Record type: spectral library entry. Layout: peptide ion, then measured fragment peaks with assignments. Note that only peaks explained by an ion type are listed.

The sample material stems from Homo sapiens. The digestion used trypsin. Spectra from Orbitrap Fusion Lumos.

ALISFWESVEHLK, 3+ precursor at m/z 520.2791
	147.112(153) <y1>
	157.133(999) <a2>
	159.091(316) <W immonium>
	173.128(98) <internal IS-CO>
	185.128(257) <b2>
	201.123(71) <internal IS>
	207.112(310) <internal SF-CO>
	235.108(104) <internal SF>
	251.151(90) <internal HL>
	306.161(102) <internal FW-CO>
	316.131(85) <internal WE>
	334.154(125) <internal FW>
	397.256(155) <y3>
	505.750(115) <y8-NH3++>
	514.264(172) <y8++>
	526.301(217) <y4>
	587.799(105) <y9++>
	625.372(104) <y5>
	631.309(108) <y10++>
	694.396(111) <y6-H2O>
	712.397(605) <y6>
	841.440(689) <y7>
	1027.520(629) <y8>
	1174.578(132) <y9>
	1261.616(129) <y10>
Conf.: almost certain

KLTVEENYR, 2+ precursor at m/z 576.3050
	136.075(88) <Y immonium>
	158.093(31) <y1-NH3>
	175.119(76) <y1>
	214.190(41) <a2>
	224.175(69) <b2-H2O>
	225.159(66) <b2-NH3>
	242.186(96) <b2>
	452.222(44) <y3>
	567.301(142) <precursor-H2O++>
	581.269(57) <y4>
	710.311(219) <y5>
	809.377(217) <y6>
	892.415(56) <y7-H2O>
	910.425(999) <y7>
	1005.497(39) <y8-H2O>
	1006.504(42) <y8-H2O isotope>
	1023.508(472) <y8>
Conf.: almost certain

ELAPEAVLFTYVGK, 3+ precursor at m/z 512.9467
	136.075(207) <Y immonium>
	204.133(525) <y2>
	215.138(139) <a2>
	227.103(353) <internal PE>
	298.138(772) <internal APE>
	303.201(325) <y3>
	397.206(291) <internal PEAV>
	466.262(273) <y4>
	522.251(172) <b5-H2O>
	540.272(262) <b5>
	567.314(560) <y5>
	593.295(178) <b6-H2O>
	611.304(462) <b6>
	692.357(184) <b7-H2O>
	714.378(999) <y6>
	827.470(337) <y7>
Conf.: almost certain